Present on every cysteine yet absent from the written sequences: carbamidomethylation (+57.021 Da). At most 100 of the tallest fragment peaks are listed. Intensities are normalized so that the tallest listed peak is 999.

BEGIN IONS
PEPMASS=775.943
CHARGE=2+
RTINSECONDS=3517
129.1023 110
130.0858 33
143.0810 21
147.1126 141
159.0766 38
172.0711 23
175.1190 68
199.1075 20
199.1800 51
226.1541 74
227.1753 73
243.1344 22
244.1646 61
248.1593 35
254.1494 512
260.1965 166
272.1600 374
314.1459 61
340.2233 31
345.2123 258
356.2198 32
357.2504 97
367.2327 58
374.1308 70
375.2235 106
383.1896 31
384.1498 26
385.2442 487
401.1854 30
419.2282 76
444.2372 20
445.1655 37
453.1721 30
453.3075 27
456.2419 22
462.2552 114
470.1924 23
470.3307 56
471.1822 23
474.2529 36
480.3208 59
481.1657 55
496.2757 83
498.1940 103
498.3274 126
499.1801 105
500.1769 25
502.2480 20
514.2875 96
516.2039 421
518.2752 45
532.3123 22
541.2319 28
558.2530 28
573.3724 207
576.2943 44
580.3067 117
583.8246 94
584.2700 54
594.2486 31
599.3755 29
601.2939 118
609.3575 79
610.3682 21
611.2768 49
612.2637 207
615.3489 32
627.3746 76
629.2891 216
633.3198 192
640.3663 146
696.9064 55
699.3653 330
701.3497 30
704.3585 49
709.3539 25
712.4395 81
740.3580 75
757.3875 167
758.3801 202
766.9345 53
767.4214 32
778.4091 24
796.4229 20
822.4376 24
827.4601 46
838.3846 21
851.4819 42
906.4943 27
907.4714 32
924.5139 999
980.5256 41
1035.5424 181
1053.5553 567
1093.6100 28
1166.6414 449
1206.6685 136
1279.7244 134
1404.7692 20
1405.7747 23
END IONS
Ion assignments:
m/z 924.5139: y8
m/z 1053.5553: y9
m/z 254.1494: b3-H2O
m/z 385.2442: b4
m/z 1166.6414: y10
m/z 272.1600: b3
m/z 699.3653: y6
m/z 345.2123: y3
m/z 1035.5424: y9-H2O
m/z 640.3663: y11++
m/z 147.1126: y1
m/z 1206.6685: b11
m/z 1279.7244: y11
m/z 498.3274: b5
m/z 580.3067: PKPQE internal
m/z 129.1023: y1-H2O
m/z 357.2504: a4
m/z 583.8246: y10++
m/z 609.3575: b6-H2O
m/z 627.3746: b6
m/z 226.1541: PK internal
m/z 227.1753: IL internal
m/z 244.1646: a3
m/z 480.3208: b5-H2O
m/z 367.2327: b4-H2O
m/z 470.3307: a5
m/z 696.9064: y12++
m/z 766.9345: precursor-H2O++
m/z 199.1800: IL-CO internal
m/z 827.4601: y7
m/z 518.2752: y9-H2O++
m/z 159.0766: b2
m/z 474.2529: y4
m/z 248.1593: y2
m/z 130.0858: y1-NH3
m/z 767.4214: precursor-NH3++
m/z 356.2198: LIE internal
m/z 599.3755: a6
m/z 906.4943: y8-H2O
m/z 1405.7747: b13 13C
m/z 243.1344: IE internal
m/z 456.2419: y4-H2O
m/z 199.1075: PT internal
m/z 1404.7692: b13
ID: GTILIEPKPQEPTK, strong or GTLLIEPKPQEPTK, very weak
Modifications: none; Explained intensity: 62%; Backbone bonds with an ion: 11 of 13; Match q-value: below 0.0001; Neutral mass: 1549.871 Da

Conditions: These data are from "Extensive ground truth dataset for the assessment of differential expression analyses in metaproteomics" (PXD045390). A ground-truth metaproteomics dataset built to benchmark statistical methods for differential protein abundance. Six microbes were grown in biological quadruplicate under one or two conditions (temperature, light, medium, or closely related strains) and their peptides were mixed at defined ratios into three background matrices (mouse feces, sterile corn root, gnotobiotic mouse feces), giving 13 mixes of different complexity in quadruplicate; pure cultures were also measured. Peptides were produced with trypsin as the protease. The peptide ions were fragmented by HCD; the mass spectrometer was Orbitrap Exploris 480.